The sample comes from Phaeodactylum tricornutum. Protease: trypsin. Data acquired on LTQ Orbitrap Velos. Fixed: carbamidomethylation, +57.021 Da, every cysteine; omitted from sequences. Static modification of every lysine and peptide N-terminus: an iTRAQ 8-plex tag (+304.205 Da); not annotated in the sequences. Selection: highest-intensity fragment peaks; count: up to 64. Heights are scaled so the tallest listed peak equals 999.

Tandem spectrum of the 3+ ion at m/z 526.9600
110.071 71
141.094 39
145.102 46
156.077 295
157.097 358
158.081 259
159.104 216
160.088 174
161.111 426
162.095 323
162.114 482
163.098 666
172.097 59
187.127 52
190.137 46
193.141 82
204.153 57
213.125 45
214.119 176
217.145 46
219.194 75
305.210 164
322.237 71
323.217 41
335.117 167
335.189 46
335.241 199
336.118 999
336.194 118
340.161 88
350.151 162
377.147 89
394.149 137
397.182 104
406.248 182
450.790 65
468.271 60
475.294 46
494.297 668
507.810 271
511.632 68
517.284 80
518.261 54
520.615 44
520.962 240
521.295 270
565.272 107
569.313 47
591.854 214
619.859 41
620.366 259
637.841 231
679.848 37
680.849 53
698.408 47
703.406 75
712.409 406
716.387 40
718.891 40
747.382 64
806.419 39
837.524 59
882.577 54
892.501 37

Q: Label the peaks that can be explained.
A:
ion	m/z
y1	156.077
y3	340.161
y4	397.182
y6	565.272
b1	468.271
b2++	450.790
b3++	507.810
b5++	591.854
b6++	620.366
b8++	712.409
b8-H2O++	703.406
precursor-H2O+++	520.962
precursor-NH3+++	521.295
immonium H	110.071
whole tag	305.210

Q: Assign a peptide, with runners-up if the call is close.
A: YKNPAGPSH (90%)